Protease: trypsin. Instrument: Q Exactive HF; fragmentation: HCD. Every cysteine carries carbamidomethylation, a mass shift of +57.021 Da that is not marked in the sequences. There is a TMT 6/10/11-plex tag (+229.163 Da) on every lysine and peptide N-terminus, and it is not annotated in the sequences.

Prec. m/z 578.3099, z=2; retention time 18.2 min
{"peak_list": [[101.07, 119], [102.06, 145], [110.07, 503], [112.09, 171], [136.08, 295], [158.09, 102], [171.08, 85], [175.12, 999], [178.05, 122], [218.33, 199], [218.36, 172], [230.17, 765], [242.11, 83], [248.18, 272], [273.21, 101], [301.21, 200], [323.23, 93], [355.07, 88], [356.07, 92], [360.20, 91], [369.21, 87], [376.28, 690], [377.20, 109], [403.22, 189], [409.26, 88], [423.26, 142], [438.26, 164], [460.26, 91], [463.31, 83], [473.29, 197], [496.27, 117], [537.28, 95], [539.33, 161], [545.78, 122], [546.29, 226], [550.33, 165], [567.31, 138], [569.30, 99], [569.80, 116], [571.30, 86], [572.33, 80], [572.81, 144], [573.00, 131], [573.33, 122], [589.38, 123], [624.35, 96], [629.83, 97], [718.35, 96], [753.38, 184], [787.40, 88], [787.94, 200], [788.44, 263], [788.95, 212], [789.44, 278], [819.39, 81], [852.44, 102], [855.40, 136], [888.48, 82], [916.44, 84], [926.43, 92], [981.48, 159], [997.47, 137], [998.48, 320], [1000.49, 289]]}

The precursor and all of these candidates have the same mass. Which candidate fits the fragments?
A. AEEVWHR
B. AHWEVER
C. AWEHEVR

AHWEVER (B).

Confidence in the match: near certain
Ions assigned: 102.06 Imm-E, 110.07 Imm-H, 112.09 Imm-R-NH3, 158.09 y1-NH3, 175.12 y1, 230.17 cleaved tag, 273.21 a1, 301.21 b1, 377.20 b4²⁺, 438.26 b2, 569.30 precursor-H2O²⁺, 569.80 precursor-NH3²⁺, 624.35 b3, 718.35 y5, 753.38 b4, 852.44 b5, 855.40 y6